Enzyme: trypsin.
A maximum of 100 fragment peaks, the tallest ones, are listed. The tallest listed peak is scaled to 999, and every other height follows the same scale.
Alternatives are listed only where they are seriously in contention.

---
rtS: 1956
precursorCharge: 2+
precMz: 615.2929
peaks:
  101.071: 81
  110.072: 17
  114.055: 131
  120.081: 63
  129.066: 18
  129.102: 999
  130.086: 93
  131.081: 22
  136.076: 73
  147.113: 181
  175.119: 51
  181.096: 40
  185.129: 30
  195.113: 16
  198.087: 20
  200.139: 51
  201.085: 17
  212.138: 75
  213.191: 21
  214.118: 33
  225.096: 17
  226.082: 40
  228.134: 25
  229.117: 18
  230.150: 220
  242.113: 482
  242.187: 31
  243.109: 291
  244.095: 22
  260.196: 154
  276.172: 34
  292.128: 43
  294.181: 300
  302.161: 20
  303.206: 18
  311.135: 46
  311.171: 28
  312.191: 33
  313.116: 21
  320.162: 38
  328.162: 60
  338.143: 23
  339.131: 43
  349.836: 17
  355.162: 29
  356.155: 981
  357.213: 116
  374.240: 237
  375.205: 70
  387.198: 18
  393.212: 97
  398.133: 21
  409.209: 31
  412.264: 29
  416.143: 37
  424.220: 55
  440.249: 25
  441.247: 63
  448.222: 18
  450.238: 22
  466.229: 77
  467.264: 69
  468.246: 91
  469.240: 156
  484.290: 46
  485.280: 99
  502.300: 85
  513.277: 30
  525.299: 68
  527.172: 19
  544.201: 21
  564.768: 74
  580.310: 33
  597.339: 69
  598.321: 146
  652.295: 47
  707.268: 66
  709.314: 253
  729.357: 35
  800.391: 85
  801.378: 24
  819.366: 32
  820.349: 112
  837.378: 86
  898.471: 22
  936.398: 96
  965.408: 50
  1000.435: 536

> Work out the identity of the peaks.
101.07: Imm-Q, 120.08: Imm-F, 129.10: y1-H2O, 130.09: y1-NH3, 136.08: Imm-Y, 147.11: y1, 212.14: b2-H2O, 226.08: internal GGE-H2O, 230.15: b2, 243.11: internal QGG, 244.10: internal GGE, 276.17: y2-H2O, 294.18: y2, 355.16: y7(2+), 375.21: b3-H2O, 393.21: b3, 409.21: y3, 448.22: y4-H2O, 466.23: y4, 564.77: y10(2+), 652.30: y6, 709.31: y7, 819.37: y8-H2O, 820.35: y8-NH3, 837.38: y8, 936.40: b9, 1000.44: y9

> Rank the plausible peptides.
{"TKYQGGEGDFK": "99%"}

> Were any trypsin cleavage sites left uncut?
Uncut after K2; total 1.

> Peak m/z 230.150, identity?
m/z 230.150: b2, the first 2 residues (TK), charge 1+.